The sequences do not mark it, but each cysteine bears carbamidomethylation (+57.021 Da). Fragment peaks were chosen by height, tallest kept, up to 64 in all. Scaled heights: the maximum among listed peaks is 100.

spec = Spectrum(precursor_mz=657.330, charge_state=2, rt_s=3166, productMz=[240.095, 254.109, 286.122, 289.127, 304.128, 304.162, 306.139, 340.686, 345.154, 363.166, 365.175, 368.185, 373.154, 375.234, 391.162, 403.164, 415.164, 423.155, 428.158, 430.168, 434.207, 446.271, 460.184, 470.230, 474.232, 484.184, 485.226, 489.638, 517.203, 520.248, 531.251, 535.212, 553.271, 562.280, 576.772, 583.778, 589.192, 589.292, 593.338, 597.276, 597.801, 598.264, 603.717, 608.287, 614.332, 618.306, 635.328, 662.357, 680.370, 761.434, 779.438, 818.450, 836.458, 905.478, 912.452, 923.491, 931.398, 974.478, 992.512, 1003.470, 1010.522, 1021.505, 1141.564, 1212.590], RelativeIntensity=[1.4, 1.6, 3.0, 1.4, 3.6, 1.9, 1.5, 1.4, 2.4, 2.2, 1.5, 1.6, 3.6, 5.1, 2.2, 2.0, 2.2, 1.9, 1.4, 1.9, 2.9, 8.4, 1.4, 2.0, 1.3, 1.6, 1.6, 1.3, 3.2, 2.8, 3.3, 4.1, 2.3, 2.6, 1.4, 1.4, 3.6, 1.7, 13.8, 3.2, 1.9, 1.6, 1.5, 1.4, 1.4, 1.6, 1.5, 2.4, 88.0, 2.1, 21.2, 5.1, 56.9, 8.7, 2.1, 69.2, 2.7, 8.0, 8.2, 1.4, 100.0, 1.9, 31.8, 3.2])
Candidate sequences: {"TAMSSGVSFASLR": "confident"}
Theoretical neutral mass: 1312.6445 Da
Intensity explained: 85%
Order taken from the database: S11-R13
Peak identities: {"b3-H2O": 286.122, "b3": 304.128, "y6++": 340.686, "a4": 363.166, "b4-H2O": 373.154, "y3": 375.234, "b4": 391.162, "y4": 446.271, "b5-H2O": 460.184, "b6-H2O": 517.203, "b6": 535.212, "y11-H2O++": 562.280, "y5": 593.338, "y12-H2O++": 597.801, "y6-H2O": 662.357, "y6": 680.370, "y7-H2O": 761.434, "y7": 779.438, "y8-H2O": 818.450, "y8": 836.458, "y9-H2O": 905.478, "y9": 923.491, "y10-H2O": 992.512, "y10": 1010.522, "y11": 1141.564, "y12": 1212.590}

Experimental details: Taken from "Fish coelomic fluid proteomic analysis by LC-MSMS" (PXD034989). Digestion protease: trypsin. What were the spectra measured on? timsTOF Pro.